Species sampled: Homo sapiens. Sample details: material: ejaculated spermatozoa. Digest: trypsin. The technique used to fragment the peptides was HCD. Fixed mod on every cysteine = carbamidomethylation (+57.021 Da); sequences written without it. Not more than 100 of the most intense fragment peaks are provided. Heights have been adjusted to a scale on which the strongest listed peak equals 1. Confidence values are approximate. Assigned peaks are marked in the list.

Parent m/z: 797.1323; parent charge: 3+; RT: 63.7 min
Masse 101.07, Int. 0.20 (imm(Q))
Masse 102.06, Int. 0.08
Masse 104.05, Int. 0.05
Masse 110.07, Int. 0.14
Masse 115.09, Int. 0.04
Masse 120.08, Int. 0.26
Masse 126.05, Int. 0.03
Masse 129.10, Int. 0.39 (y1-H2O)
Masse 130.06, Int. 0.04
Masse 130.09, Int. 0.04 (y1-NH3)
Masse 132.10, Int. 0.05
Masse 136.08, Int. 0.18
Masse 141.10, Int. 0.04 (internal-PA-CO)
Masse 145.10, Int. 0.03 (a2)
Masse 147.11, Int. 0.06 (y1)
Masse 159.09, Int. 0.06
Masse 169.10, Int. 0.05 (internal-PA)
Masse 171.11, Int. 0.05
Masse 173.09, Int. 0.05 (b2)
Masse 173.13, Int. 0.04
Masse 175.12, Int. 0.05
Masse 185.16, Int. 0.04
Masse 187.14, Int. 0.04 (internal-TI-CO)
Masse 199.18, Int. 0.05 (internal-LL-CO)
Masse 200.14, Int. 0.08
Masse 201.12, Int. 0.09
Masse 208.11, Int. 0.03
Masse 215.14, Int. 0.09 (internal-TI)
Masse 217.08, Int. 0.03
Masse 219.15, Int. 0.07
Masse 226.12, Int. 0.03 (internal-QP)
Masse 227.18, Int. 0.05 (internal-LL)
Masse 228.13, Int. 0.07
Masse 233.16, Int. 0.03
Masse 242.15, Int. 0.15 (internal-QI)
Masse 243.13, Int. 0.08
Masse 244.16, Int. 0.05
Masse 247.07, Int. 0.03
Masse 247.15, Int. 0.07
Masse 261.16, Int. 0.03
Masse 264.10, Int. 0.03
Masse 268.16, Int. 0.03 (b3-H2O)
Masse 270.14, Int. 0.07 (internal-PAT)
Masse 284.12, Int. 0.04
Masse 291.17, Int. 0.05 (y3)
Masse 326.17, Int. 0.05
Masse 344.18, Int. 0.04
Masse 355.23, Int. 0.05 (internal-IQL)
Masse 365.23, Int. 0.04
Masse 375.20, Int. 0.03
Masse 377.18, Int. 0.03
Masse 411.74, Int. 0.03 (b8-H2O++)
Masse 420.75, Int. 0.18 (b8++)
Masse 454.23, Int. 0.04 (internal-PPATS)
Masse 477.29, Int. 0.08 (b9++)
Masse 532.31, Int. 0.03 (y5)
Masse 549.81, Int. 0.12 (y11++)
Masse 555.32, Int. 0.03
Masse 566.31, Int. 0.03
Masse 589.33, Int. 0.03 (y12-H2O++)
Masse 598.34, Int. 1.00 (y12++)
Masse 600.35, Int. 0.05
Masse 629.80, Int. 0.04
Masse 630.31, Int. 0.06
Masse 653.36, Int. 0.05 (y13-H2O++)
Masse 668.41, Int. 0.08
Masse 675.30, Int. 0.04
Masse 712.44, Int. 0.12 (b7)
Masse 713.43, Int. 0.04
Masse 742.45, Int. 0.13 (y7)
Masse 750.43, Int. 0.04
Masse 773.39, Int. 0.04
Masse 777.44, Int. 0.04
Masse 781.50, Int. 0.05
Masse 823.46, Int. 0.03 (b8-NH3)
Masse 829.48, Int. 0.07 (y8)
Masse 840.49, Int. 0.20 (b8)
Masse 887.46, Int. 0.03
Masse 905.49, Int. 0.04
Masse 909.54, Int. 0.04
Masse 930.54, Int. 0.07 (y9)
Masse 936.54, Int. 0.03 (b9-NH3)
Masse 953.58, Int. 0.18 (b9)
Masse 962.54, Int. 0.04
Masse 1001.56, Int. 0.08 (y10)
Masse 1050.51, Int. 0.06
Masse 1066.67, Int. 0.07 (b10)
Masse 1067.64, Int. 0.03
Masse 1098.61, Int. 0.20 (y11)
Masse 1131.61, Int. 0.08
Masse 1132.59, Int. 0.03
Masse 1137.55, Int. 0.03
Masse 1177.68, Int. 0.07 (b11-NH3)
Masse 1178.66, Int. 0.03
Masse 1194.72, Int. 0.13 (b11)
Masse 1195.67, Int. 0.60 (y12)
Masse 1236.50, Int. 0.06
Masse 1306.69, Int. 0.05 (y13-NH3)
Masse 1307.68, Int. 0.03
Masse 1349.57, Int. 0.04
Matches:
1. ATIKGQIQLLQPPATSPLLQGSK [high, 99%]
Calculated monoisotopic mass: 2388.3740 Da; Share of listed intensity explained: 62%; Bond coverage: 14 of 22; From protein: Spermatogenesis-associated protein 32 (SPATA32, Q96LK8); Location: 332-354; Observed mass: 2388.375 Da; Residues the ladder does not order: A1-T2, I3-I7, P17-L18, L19-Q20, G21-S22